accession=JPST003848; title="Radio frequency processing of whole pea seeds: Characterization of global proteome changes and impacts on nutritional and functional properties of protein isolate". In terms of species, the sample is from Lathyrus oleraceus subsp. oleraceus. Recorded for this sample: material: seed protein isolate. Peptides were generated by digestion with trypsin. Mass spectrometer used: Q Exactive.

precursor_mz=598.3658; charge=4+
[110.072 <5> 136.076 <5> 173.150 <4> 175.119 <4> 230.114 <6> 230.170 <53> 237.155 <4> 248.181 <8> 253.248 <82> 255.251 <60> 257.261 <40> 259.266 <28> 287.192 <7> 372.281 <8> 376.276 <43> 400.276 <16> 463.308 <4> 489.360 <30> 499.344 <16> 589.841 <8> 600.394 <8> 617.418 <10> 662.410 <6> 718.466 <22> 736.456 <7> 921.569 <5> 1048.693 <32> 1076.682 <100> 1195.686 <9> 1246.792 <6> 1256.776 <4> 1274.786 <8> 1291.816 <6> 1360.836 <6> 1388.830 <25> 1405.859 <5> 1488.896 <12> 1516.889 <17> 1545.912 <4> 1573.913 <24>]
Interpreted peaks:
376.276  y1 +K[+229.1629]
489.360  y2 +L
617.418  y3 +Q
718.466  y4 +T
287.192  b1 +[+229.1629]-G
400.276  b2 +I
499.344  b3 +V
662.410  b4 +Y
1076.682  b6 +GK[+229.1629]
1274.786  b8 +PT
1388.830  b9 +N
1516.889  b10 +Q
1573.913  b11 +G
600.394  y3-NH3
1256.776  b8-H2O
372.281  a2
1048.693  a6
1246.792  a8
1360.836  a9
1488.896  a10
1545.912  a11
230.114  TQ internal
136.076  immonium Y
230.170  whole tag
Match: [+229.1629]-GIVYGK[+229.1629]PTNQGVTQLK[+229.1629], very strong, 99%
Modified residues: a TMT 6/10/11-plex tag on the N-terminus, a TMT 6/10/11-plex tag on K6 and a TMT 6/10/11-plex tag on K16
Mass error: +1.6 ppm
Share of listed intensity explained: 63%
Backbone bonds with an ion: 13 of 15
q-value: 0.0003
Protein's organism: Pisum sativum
Neutral mass: 2389.434 Da
Order not fixed by the main ion series: G5-K6, P7-T8